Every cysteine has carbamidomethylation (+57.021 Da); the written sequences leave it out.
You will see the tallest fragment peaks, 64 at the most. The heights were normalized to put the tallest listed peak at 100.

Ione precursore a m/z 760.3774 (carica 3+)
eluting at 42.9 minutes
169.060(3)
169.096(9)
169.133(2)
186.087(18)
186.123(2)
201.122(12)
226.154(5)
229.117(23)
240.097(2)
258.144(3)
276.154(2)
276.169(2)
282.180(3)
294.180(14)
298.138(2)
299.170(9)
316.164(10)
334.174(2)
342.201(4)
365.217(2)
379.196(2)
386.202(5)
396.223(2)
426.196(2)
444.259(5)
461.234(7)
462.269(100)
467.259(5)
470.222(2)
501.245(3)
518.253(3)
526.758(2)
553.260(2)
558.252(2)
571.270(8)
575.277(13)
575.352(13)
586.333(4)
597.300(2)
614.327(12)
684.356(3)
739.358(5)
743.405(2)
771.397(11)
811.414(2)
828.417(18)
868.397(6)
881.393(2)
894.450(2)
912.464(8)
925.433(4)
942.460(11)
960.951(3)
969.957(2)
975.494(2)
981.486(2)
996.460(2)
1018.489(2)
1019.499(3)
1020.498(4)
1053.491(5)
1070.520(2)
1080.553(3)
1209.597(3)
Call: VELPKEDTPAEQNGPVNGQEK, confident
Precursor error: +1.2 ppm
Bonds covered: 12 of 20
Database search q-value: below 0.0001
Taxon: Sparus aurata
Stretches of unproven order: V1-E2, P4-D7, P9-A10, P15-V16, G18-Q19, E20-K21
Ions assigned:
mz,ion
201.122,a2
229.117,b2
258.144,y2-18
276.154,y2
298.138,internal PAE
342.201,b3
386.202,y7^2
426.196,internal PAEQ
461.234,y4
470.222,internal PKED
526.758,y10-18^2
558.252,y5-17
571.270,internal PKEDT
575.277,y5
771.397,y7
811.414,b7
828.417,y8
894.450,b8-18
912.464,b8
925.433,y9-17
942.460,y9
960.951,y18-17^2
1053.491,y10-17
1070.520,y10
1080.553,b10
1209.597,b11

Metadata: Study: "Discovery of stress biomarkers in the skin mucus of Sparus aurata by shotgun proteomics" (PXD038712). Source organism: Sparus aurata. Sample details: material: skin mucus; treatment: hypoxia. The protease here was trypsin. Analysis was carried out on Q Exactive.